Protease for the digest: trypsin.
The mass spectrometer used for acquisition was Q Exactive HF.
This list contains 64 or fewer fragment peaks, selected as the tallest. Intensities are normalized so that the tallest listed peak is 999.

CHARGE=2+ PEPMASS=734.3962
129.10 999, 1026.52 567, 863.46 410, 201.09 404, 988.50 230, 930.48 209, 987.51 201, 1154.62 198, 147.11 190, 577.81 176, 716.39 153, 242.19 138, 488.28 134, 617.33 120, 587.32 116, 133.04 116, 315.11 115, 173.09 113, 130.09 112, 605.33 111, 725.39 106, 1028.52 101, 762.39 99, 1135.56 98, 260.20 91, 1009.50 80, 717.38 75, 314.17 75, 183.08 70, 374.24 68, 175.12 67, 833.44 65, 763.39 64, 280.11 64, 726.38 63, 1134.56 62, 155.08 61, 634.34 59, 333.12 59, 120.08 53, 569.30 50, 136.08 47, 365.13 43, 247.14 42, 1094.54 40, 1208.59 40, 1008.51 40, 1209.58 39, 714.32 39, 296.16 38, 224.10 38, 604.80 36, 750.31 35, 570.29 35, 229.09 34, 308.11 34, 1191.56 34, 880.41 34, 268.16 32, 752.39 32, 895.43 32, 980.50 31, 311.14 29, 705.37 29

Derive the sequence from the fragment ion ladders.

The 2+ precursor ion, m/z 734.3962, has neutral mass 1466.778 Da.

y fragments, read from the C-terminus, starting with one water and one proton (19.018):
y1 147.11: +128.09 = K
y2 260.20: +113.09 = L/I
y3 374.24: +114.04 = N
y4 488.28: +114.04 = N
y5 617.33: +129.05 = E
y6 716.39: +99.06 = V
y7 863.46: +147.07 = F
y8 1026.52: +163.06 = Y
y9 1154.62: +128.10 = K
Step from the final y ion to the whole peptide (MH+): 313.17 = an unassigned stretch

Start at 1.007 (a proton) and follow the b series from the N-terminus:
b2 201.09: +200.08 = a gap consistent with A + E
b3 314.17: +113.08 = L/I
b5 605.33: +291.16 = a gap consistent with K + Y
b6 752.39: +147.06 = F
b8 980.50: +228.11 = a gap consistent with D + L/I, or E + V, or M + P
b9 1094.54: +114.04 = N
b10 1208.59: +114.05 = N
The last b ion falls 241.18 short of MH+ minus water, which corresponds to a gap consistent with K + L/I

What the steps support is [gap 200.08]LKYFVENNLK; they leave the rest open. L = Leu or Ile.

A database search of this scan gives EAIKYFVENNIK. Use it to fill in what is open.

EA accounts for the 200.08 gap (calc. 200.080).
Whole peptide: calculated 1466.777 Da, measured 1466.778.

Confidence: secure
Matched peaks:
ion	m/z
y1	147.11
y2	260.20
y3	374.24
y4	488.28
y5	617.33
y6	716.39
y7	863.46
y8	1026.52
y9	1154.62
y9(2+)	577.81
b2	201.09
b3	314.17
b5	605.33
b6	752.39
b8	980.50
b9	1094.54
b10	1208.59
b10(2+)	604.80
y1-H2O	129.10
y1-NH3	130.09
y2-H2O	242.19
y8-H2O	1008.51
y8-NH3	1009.50
y9-NH3(2+)	569.30
b2-H2O	183.08
b3-H2O	296.16
b5-H2O	587.32
b10-NH3	1191.56
a2	173.09
parent-H2O(2+)	725.39
int NN	229.09
int FV	247.14
int YF	311.14
imm F	120.08
imm Y	136.08
Probable second peptide in the scan: ATC[+57.0215]FGPAGATGVMAR (2+, m/z 733.85): y1 175.12, b3 333.12, y6 634.34, y7 705.37, y8 762.39, y10 930.48, y11 987.51, y12 1134.56